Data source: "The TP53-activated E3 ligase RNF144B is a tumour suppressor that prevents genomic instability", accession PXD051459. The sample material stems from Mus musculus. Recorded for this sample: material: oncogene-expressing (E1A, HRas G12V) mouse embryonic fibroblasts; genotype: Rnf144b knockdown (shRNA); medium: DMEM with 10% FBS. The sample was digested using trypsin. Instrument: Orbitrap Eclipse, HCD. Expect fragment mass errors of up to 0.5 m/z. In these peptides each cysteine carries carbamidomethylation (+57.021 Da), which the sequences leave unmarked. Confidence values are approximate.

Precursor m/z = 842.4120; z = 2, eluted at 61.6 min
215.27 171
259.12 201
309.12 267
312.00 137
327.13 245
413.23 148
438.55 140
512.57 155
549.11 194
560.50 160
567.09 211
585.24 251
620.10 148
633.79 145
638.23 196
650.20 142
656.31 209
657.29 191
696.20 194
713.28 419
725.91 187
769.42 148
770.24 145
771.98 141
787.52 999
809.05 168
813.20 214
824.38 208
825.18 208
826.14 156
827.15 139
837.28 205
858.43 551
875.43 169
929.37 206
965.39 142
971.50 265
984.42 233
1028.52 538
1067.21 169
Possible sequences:
1. (-17.03)-QNTEEAGLAPLQNSTK (high)
Modified residues: cyclisation to pyroglutamate on the N-terminus
Formula: C70H114N20O28
Monoisotopic mass: 1682.8111 Da
Error: -1.0 ppm
Bonds covered: 6 of 15
From protein: Cell division cycle protein 16 homolog (Cdc16, Q8R349)
Observed mass: 1682.809 Da
Residues whose order the peaks leave open: Q1-T3, P10-K16
Interpreted peaks: 309.12 [b3-H2O] | 327.13 [b3] | 567.09 [b5-H2O] | 585.24 [b5] | 638.23 [b6-H2O] | 656.31 [b6] | 696.20 [b7-NH3] | 713.28 [b7] | 769.42 [y7-H2O] | 787.52 [y7] | 858.43 [y8] | 971.50 [y9] | 1028.52 [y10]